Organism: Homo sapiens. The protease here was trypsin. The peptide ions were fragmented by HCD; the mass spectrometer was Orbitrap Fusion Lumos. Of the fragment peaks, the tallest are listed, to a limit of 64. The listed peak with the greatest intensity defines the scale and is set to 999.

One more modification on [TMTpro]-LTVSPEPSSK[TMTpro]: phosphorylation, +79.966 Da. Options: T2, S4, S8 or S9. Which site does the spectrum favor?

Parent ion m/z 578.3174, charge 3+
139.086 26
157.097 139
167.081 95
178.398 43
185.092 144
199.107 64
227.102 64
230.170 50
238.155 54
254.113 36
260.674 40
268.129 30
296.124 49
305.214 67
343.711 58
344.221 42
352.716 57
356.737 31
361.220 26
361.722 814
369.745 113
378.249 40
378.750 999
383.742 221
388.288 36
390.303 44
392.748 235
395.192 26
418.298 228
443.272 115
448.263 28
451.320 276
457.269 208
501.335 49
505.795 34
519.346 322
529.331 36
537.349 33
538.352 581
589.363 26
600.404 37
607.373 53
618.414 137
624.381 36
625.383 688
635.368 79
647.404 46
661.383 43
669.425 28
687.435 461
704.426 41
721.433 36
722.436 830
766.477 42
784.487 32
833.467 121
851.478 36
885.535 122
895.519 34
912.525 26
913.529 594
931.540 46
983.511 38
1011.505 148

Site assignment: S4 ([TMTpro]-LTVS[Phospho]PEPSSK[TMTpro]). b2 at 519.346 and b3 at 618.414 can be explained by S4 but not by T2. Modification at S4 explains y4++ at 361.722, y3 at 625.383 and y4 at 722.436; modification at S8 does not. Modification at S4 explains y4++ at 361.722, y3 at 625.383 and y4 at 722.436; modification at S9 does not.

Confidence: 0.99
Interpreted peaks:
451.320	y1
538.352	y2
625.383	y3
722.436	y4
361.722	y4++
851.478	y5
418.298	b1
519.346	b2
618.414	b3
1011.505	b6
260.674	y2-H2O++
607.373	y3-H2O
704.426	y4-H2O
352.716	y4-H2O++
833.467	y5-H2O
501.335	b2-H2O
600.404	b3-H2O
687.435	b4-H3PO4
784.487	b5-H3PO4
913.529	b6-H3PO4
390.303	a1
983.511	a6
157.097	internal-PS-CO
167.081	internal-PS-H2O
185.092	internal-PS
199.107	internal-PE-CO
227.102	internal-PE
305.214	intact tag